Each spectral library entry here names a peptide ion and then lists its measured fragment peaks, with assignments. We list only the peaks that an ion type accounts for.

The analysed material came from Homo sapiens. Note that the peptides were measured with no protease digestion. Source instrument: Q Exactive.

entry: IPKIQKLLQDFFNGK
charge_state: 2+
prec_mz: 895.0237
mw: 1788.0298
MZ: [120.081,129.102,183.150,318.178,339.239,452.323,580.382,612.313,821.558,886.516,968.489,1081.559,1675.948,1789.038]
intensity: [4,8,3,4,7,6,5,4,6,10,7,4,29,100]
label: ["Imm-F","y1-H2O","a2","y3","b3","b4","b5","y5","b7","precursor-NH3++","y8","y9","y14","precursor"]
Match probability: 99%

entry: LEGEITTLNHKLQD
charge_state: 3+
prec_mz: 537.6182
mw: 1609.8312
MZ: [187.071,215.139,243.134,244.093,245.077,262.104,298.103,300.155,316.114,401.203,493.285,503.283,640.341,737.357,754.382,850.441,867.465,951.487,968.515,1052.540,1069.565,1165.622,1182.642,1311.685,1351.690,1368.709,1479.742,1497.755]
intensity: [13,82,35,7,8,11,5,13,13,8,6,15,19,5,35,5,21,7,46,20,89,8,39,9,20,100,35,49]
label: ["int. EG","a2","b2","y2-H2O","y2-NH3","y2","int. EGE-H2O","b3","int. EGE","int. GEIT","int. LNHK","y4","y5","y6-NH3","y6","y7-NH3","y7","y8-NH3","y8","y9-NH3","y9","y10-NH3","y10","y11","y12-NH3","y12","y13-H2O","y13"]
Match probability: 99%